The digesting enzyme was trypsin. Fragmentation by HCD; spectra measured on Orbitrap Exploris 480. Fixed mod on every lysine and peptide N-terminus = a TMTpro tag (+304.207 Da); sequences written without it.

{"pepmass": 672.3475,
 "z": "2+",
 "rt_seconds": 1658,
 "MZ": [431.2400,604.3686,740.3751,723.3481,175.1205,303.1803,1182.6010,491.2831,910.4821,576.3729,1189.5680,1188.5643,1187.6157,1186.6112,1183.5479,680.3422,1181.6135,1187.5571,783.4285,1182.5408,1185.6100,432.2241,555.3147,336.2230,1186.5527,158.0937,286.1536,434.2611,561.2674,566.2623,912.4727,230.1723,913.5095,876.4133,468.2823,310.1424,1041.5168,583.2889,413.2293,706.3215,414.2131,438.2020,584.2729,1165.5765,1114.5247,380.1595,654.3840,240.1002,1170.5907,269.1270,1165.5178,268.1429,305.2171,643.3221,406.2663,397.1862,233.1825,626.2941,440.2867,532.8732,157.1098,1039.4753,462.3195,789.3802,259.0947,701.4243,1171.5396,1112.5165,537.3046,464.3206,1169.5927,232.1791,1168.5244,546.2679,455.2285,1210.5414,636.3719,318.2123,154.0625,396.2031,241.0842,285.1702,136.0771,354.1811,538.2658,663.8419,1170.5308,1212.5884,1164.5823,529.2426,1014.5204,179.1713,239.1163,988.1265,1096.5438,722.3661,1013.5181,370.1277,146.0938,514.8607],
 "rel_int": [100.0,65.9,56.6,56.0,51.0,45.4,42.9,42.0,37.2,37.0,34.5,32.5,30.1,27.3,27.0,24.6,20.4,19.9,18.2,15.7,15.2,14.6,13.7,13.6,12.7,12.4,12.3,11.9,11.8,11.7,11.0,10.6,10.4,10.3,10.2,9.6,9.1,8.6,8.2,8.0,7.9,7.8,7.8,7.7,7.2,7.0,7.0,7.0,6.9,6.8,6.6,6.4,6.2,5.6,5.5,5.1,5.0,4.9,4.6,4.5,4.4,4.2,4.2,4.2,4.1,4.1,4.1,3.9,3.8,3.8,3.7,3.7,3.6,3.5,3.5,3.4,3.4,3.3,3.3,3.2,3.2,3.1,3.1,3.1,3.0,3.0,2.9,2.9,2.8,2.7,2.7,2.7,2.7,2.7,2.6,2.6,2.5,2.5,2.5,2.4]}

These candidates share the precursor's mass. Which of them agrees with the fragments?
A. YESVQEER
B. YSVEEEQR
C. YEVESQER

B = YSVEEEQR. Per candidate, the matched b and y ions number 5 for A, 12 for B and 5 for C.

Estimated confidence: very strong
Peak assignments:
imm(Y) 136.08
y1-H2O+ 157.11
y1-NH3+ 158.09
y1+ 175.12
y2-H2O+ 285.17
y2-NH3+ 286.15
y2+ 303.18
cleaved tag 305.22
y3-H2O+ 414.21
y3+ 432.22
a1+ 440.29
b1+ 468.28
b2-H2O+ 537.30
b2+ 555.31
y4+ 561.27
b3-H2O+ 636.37
b3+ 654.38
b4+ 783.43
y6+ 789.38
y7+ 876.41
b5+ 912.47
a6+ 1013.52
a6+ isotope 1014.52
b6+ 1041.52
Probable co-eluting peptide: EGIPPDQQR, charge 2, m/z 672.37; its peaks: y3+ 431.24, b2+ 491.28, y4+ 546.27, b3+ 604.37, y5+ 643.32, b4+ 701.42, y6+ 740.38, y8+ 910.48, b6+ 913.51